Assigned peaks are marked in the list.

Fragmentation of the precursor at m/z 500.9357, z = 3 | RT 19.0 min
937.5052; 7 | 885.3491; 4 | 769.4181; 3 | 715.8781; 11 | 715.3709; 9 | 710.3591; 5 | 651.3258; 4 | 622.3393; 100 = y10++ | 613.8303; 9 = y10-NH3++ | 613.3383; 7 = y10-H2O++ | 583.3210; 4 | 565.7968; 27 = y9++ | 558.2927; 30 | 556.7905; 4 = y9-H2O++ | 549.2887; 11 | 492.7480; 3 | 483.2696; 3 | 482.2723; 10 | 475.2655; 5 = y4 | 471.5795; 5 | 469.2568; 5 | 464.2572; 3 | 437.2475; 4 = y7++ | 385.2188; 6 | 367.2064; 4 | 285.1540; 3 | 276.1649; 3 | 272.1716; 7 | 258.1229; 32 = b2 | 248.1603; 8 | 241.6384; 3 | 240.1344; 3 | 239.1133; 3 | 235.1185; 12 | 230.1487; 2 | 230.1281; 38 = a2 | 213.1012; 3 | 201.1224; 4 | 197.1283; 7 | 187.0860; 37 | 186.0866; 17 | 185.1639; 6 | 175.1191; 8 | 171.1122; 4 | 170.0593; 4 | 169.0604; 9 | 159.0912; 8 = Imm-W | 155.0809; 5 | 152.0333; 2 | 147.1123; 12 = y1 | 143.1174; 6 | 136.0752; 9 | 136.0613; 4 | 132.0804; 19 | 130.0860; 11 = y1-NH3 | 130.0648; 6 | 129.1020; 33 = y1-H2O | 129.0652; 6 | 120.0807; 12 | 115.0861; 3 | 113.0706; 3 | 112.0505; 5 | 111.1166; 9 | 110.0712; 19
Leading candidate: AWLQERIEGRDK
Match probability: 0.99
Modifications: none
Elemental formula: C65H105N21O20
Theoretical neutral mass: 1499.7845 Da
Precursor mass error: +0.5 ppm
Cleavages seen: 5 of 11
Species: Caulobacter vibrioides
Residues the ladder does not order: A1-W2, Q4-E5, R6-E8, G9-D11

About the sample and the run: The biological source of the sample is Caulobacter vibrioides NA1000. Cells lysed by pressure disruption, TCA/acetone protein precipitation, Lys-C/trypsin digestion, SCX fractionation, Fe-IMAC phosphopeptide enrichment; nano-LC C18 reversed phase, Q Exactive data-dependent MS/MS, positive mode. Digestion enzyme: trypsin. Measured on Q Exactive (HCD).